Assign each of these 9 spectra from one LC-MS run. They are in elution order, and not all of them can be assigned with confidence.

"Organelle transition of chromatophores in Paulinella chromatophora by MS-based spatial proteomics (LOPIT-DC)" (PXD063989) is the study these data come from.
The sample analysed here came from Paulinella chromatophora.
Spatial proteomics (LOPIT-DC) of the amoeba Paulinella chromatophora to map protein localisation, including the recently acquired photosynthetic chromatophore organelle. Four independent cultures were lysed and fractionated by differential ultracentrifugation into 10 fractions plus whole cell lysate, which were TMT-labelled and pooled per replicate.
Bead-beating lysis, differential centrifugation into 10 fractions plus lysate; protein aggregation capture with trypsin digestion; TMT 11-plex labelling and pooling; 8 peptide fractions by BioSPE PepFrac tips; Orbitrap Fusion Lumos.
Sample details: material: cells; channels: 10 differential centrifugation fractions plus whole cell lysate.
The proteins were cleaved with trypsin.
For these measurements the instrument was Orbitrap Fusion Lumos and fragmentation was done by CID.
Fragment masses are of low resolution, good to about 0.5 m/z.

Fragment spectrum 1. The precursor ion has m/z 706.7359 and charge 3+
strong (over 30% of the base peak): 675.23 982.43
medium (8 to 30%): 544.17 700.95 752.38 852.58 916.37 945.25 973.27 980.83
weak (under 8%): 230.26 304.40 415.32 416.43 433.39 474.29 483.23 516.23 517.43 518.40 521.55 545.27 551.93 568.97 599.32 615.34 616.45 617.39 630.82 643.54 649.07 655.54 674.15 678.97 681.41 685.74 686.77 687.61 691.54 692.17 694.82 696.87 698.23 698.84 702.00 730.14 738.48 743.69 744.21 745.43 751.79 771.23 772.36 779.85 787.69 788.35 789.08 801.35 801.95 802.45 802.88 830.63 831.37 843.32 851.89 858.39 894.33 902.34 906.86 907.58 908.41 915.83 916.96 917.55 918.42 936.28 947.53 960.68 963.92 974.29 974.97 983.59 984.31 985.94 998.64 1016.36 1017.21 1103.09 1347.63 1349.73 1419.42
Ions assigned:
y3 416.43
b3 544.17
b3 iso1 545.27
y5 616.45
y5 iso1 617.39
y9(2+) 630.82
b4 643.54
b9(2+) 687.61
precursor-18(3+) 700.95
y11(2+) 738.48
y6 745.43
b10(2+) 752.38
b11(2+) 801.35
y13(2+) 852.58
b13(2+) or y14(2+) 916.37
b7 945.25
y10 1347.63
Peptide matches: {"(tmt)-GQEVQSSAK(tmt)EVTQLR": 0.99}
Cleavages seen: 10 of 14

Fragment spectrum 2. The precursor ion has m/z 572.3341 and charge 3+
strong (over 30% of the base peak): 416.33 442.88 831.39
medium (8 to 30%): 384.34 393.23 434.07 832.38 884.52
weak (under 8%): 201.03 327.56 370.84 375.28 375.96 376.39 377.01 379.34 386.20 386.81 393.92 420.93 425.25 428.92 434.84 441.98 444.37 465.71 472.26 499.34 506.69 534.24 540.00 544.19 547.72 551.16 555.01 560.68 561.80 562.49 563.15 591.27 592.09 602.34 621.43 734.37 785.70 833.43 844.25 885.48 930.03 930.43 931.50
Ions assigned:
b5-18(2+) 384.34
b5(2+) 393.23
y7(2+) 416.33
b6-18(2+) or b6-17(2+) 434.07
b6(2+) 442.88
y8(2+) 465.71
y7 831.39
y7 iso1 832.38
b6 884.52
b6 iso1 885.48
y8 930.43
y8 iso1 931.50
Peptide matches: {"K(tmt)LNSLVPISTEER": 0.85, "something else": 0.15}
Cleavages seen: 2 of 12

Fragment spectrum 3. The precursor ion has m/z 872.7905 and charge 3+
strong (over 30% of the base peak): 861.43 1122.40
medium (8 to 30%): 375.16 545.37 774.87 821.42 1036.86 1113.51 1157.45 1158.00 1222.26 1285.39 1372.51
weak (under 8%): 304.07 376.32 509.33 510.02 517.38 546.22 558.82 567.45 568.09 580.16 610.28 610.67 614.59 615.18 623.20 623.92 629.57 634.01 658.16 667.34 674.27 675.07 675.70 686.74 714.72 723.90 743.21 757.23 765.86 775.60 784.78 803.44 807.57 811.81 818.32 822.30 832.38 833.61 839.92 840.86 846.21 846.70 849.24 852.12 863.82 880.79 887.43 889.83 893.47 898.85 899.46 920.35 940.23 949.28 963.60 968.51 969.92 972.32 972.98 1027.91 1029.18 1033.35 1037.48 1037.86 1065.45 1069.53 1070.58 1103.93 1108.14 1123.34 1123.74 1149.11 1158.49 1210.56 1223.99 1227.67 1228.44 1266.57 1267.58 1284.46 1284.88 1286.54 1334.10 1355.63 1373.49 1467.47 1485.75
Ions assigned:
y2 304.07
y3 375.16
y3 iso1 376.32
y5 545.37
y5 iso1 546.22
y6 674.27
b13(2+) 774.87
y7-18 803.44
y7 821.42
y7 iso1 822.30
y8 968.51
b17(2+) 1036.86
y9 1069.53
b20(2+) 1157.45
Peptide matches: {"K(tmt)DLYGNIVLSGGTTM(ox)FEGIAER": 0.70, "(tmt)-KDLYGNIVLSGGTTM(ox)FEGIAER": 0.25}
Too few site-determining ions to place the modification firmly.

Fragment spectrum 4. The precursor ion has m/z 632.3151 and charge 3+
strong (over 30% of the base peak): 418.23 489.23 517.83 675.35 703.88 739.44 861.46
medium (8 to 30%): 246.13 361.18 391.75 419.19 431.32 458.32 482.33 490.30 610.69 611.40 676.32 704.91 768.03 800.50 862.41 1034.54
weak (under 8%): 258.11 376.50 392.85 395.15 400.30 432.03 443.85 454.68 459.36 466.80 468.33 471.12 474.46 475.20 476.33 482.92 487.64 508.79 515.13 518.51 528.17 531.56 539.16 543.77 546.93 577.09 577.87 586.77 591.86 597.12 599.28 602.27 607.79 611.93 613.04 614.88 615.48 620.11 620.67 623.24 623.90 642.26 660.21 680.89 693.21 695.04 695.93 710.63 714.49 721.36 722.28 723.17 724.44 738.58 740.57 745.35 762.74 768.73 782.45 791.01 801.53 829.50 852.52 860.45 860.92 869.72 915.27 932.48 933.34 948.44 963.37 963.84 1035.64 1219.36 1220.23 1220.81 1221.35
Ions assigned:
y2 246.13
y3 361.18
y4 418.23
y4 iso1 419.19
y7(2+) 431.32
b2 458.32
y8(2+) 466.80
b7(2+) 482.33
y5 489.23
y5 iso1 490.30
b8(2+) 517.83
b9(2+) 610.69
y6 675.35
y6 iso1 676.32
b10(2+) 703.88
b11(2+) 739.44
b12(2+) 768.03
b6-18 782.45
b6 800.50
b6 iso1 801.53
y7 861.46
y7 iso1 862.41
y8 932.48
y8 iso1 933.34
b8 1034.54
b8 iso1 1035.64
Peptide matches: {"(tmt)-DLPSTGYAWWAGN(deam)AR": 0.98}
Cleavages seen: 9 of 14

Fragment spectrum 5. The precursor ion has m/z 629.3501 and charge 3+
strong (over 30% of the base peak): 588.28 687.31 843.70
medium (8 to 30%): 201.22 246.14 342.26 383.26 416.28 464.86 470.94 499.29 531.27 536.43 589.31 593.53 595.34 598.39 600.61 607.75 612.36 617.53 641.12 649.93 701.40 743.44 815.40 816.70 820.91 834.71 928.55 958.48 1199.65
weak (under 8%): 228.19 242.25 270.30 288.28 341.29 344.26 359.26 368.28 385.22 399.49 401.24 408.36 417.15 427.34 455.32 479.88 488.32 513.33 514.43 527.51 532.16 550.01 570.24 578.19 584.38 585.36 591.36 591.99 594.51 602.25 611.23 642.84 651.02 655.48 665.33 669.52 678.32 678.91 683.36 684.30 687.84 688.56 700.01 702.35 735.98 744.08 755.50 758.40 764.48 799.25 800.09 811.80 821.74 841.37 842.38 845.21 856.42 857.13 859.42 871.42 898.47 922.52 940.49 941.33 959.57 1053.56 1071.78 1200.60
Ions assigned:
b2 or b4(2+) 201.22
y2 246.14
b3 288.28
y3 359.26
b4-18 383.26
b4 401.24
y4 416.28
y4 iso1 417.15
y9(2+) 464.86
b10-18(2+) 470.94
b5 488.32
y5 531.27
y5 iso1 532.16
b11(2+) 536.43
y6-18 570.24
y6 588.28
y6 iso1 589.31
y12(2+) 593.53
b12(2+) 600.61
b6 602.25
b13-18(2+) 641.12
y13(2+) 642.84
b13(2+) 649.93
b14(2+) 678.32
b7-18 683.36
y7 687.31
y14(2+) 700.01
b7 701.40
b7 iso1 702.35
y15(2+) 743.44
b8 758.40
y16(2+) 800.09
y8 815.40
b17(2+) 820.91
b9-18 841.37
y17(2+) 843.70
b18(2+) 856.42
b9 859.42
y9 928.55
b10-18 940.49
b10-18 iso1 941.33
b10 958.48
b10 iso1 959.57
b11-18 1053.56
b12 1199.65
b12 iso1 1200.60
Peptide matches: {"SISISNVGTVLQVGDGIAR": 0.99}
Cleavages seen: 17 of 18

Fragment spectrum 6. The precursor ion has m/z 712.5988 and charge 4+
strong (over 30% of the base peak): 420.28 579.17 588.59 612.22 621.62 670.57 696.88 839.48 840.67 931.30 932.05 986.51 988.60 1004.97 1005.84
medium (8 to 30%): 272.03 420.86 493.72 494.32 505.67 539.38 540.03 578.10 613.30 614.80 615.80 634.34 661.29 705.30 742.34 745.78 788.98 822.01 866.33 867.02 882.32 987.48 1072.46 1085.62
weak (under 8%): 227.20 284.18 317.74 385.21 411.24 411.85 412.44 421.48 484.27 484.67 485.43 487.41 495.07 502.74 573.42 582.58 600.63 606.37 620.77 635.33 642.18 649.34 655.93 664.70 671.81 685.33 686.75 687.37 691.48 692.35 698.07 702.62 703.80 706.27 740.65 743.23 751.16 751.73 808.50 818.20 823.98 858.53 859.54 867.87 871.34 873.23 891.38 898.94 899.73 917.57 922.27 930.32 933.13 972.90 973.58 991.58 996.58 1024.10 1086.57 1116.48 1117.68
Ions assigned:
y2 272.03
y3 385.21
y7(2+) 420.28
y4 484.27
b2 487.41
y8(2+) 493.72
y14(3+) 578.10
a3 606.37
b3 634.34
b3 iso1 635.33
b4-18 687.37
b4 705.30
b4 iso1 706.27
y6 742.34
y6 iso1 743.23
y7 839.48
y7 iso1 840.67
y14(2+) 866.33
b13(2+) 882.32
b14(2+) 931.30
y8 986.51
y8 iso1 987.48
b15(2+) 1004.97
y18(2+) 1072.46
y9 1085.62
y9 iso1 1086.57
b8 1116.48
Peptide matches: {"(tmt)-AWM(ox)APADQPHENFVFPEEVLPR, carrying a sodium ion in place of a proton (+21.982 Da) at an undetermined site": 0.90}

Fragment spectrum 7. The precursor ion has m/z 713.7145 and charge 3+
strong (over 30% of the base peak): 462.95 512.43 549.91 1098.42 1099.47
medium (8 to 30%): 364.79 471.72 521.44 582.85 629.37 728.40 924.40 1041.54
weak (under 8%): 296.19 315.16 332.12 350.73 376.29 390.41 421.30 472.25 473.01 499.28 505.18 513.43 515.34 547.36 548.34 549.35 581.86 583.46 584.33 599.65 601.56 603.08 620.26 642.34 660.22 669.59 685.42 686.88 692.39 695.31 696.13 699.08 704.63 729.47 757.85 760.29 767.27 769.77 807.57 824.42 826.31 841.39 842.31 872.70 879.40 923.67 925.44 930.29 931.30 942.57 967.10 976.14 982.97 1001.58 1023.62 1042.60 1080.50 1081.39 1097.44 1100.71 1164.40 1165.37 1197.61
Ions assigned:
b5(2+) 364.79
b7(2+) 471.72
y4 505.18
b8-18(2+) 512.43
b8(2+) 521.44
y9(2+) 549.91
y5 620.26
b4 629.37
b11(2+) 686.88
b5 728.40
b5 iso1 729.47
y6 767.27
b6 841.39
b6 iso1 842.31
b7-18 924.40
y7 930.29
y7 iso1 931.30
b8-18 1023.62
b8 1041.54
b8 iso1 1042.60
y9-18 1080.50
y9 1098.42
y9 iso1 1099.47
Peptide matches: {"(tmt)-VTQAVITVPAYFN(deam)DSQR": 0.98}
Cleavages seen: 9 of 16

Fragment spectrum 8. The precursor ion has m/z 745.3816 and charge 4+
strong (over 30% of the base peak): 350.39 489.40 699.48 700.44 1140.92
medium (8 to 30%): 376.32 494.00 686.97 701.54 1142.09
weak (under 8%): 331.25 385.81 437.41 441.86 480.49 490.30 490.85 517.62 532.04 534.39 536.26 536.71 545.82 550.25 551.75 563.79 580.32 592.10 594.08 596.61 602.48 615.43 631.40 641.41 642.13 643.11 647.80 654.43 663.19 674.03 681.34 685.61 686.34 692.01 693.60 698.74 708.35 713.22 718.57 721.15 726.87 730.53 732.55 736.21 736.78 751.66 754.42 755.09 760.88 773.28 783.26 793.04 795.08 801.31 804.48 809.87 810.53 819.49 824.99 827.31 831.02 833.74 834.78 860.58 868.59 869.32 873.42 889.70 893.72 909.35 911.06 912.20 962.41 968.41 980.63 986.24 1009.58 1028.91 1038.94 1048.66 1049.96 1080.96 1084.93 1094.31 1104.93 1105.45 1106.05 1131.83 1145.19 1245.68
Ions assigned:
y4(2+) 350.39
y1 376.32
y2 489.40
y2 iso1 490.30
b6(2+) 494.00
y3 602.48
y4 699.48
y4 iso1 700.44
b5 873.42
b18(2+) 1140.92
Peptide matches: {"(tmt)-HEDFDILSNASC(cam)TTN(deam)C(cam)LAPIIK(tmt)": 0.85, "(tmt)-HEDFDILSN(deam)ASC(cam)TTNC(cam)LAPIIK(tmt)": 0.10}
Too few site-determining ions to place the modification firmly.
Cleavages seen: 6 of 21

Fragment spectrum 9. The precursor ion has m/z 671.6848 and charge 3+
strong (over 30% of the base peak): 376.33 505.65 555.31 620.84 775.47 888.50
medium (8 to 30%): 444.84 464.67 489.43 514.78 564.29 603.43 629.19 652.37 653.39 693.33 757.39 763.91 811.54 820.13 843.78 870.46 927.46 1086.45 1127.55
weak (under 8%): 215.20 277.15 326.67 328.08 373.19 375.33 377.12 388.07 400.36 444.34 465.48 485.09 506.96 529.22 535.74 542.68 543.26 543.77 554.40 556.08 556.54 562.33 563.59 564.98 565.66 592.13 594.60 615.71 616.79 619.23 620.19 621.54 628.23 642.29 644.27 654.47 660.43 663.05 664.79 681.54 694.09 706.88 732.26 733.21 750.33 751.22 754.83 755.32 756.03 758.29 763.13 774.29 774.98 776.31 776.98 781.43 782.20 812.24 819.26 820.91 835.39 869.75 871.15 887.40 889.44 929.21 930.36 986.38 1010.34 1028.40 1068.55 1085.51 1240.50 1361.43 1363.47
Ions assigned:
b2 215.20
y1 376.33
y2 505.65
y3 652.37
y3 iso1 653.39
y10(2+) 693.33
y12(2+) 843.78
Peptide matches: {"TIIWNGPM(ox)GVFEFEK(tmt)": 0.99}
Cleavages seen: 6 of 14